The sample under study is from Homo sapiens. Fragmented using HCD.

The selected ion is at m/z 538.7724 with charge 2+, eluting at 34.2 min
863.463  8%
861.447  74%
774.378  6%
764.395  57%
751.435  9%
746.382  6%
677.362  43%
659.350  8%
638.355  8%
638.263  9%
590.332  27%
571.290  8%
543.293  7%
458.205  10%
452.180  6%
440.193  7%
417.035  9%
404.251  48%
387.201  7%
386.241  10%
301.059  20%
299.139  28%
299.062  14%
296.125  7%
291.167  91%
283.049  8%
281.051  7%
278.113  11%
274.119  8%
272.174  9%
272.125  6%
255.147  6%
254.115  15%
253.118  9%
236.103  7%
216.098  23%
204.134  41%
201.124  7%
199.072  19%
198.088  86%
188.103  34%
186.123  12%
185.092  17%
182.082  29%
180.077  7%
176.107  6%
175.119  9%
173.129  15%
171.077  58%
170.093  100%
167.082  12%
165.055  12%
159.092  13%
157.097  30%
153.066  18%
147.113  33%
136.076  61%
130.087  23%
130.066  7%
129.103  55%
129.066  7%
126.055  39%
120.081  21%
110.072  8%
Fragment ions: y(1) +K at 147.11 | y(2) +G at 204.13 | y(3) +S at 291.17 | y(4) +L at 404.25 | y(5) +W at 590.33 | y(6) +S at 677.36 | y(7) +S at 764.40 | y(8) +P at 861.45 | b(2) +QS at 216.10 | y(1)-H2O at 129.10 | y(1)-NH3 at 130.09 | y(2)-H2O at 186.12 | y(4)-H2O at 386.24 | y(6)-H2O at 659.35 | y(7)-H2O at 746.38 | b(2)-H2O at 198.09 | b(2)-NH3 at 199.07 | b(3)-NH3 at 296.13 | a(2) at 188.10 | internal SP-CO at 157.10 | internal SP-H2O at 167.08 | internal LS-CO at 173.13 | internal SP at 185.09 | internal LS at 201.12 | internal SPS-H2O at 254.12 | internal SPS at 272.13 | internal SW at 274.12 | internal SWL at 387.20 | internal PSSW at 458.21 | internal PSSWL at 571.29 | Imm-W at 159.09
Top candidate: QSPSSWLSGK [confident]
PTMs: none
Bond coverage: 8 of 9
Source protein: Homologous recombination OB-fold protein (HROB, Q8N3J3)
Location: 302-311
Order taken from the database: Q1-S2